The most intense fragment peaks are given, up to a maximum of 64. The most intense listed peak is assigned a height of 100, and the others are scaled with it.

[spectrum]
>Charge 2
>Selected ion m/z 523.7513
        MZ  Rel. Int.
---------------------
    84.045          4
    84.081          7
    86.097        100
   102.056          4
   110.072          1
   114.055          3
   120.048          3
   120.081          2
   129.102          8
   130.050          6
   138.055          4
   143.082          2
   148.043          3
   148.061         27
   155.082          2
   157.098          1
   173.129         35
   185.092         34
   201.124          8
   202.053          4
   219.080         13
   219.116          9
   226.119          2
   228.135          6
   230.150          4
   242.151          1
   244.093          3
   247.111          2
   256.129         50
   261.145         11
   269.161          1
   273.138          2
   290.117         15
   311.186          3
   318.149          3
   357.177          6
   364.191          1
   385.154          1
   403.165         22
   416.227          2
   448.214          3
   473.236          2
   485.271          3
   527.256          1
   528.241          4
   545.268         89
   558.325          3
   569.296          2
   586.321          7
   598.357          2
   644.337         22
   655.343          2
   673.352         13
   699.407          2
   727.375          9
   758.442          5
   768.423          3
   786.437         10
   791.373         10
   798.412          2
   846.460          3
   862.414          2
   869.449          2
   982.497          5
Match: [Acetyl]-AAAM[Oxidation]VPGRSE, probability 99%
Chemical formula: C42H71N13O16S
Monoisotopic mass: 1045.4862 Da
Matched intensity: 56%
Bond coverage: 7 of 9
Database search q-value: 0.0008
Precursor neutral mass: 1045.488 Da
Order not fixed by the main ion series: G7-S9
Peak labels:
148.061	y1 +E
448.214	y4 +GRS
545.268	y5 +P
273.138	y5 2+
644.337	y6 +V
791.373	y7 +M[Oxidation]
862.414	y8 +A
114.055	b1 +[Acetyl]-A
185.092	b2 +A
256.129	b3 +A
403.165	b4 +M[Oxidation]
130.050	y1-H2O
527.256	y5-H2O
528.241	y5-NH3
727.375	y7-CH4SO
798.412	y8-CH4SO
869.449	y9-CH4SO
385.154	b4-H2O
157.098	a2
228.135	a3
143.082	int AA
155.082	int PG
219.080	int AM[Oxidation]
219.116	int M[Oxidation]V-CO
247.111	int M[Oxidation]V
290.117	int AAM[Oxidation]
318.149	int AM[Oxidation]V
84.045	imm(E-H2O)
102.056	imm(E)

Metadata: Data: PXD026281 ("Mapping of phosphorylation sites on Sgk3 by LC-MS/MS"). Source species: Homo sapiens. The study maps phosphorylation sites on recombinant human Sgk3 kinase purified from two expression hosts, insect Sf9 cells and human HEK 293T cells, to check stimulation loop, turn motif and hydrophobic motif phosphorylation. Each purified protein was digested with GluC and analysed by LC-MS/MS. Conditions of this sample: strain: HEK 293T cells (expression host); material: purified recombinant Sgk3 protein; extract: GluC digest. Cleavage enzyme: Glu-C. Recorded on Q Exactive. Fragments with a clear isotope pattern were recalculated as singly charged ions.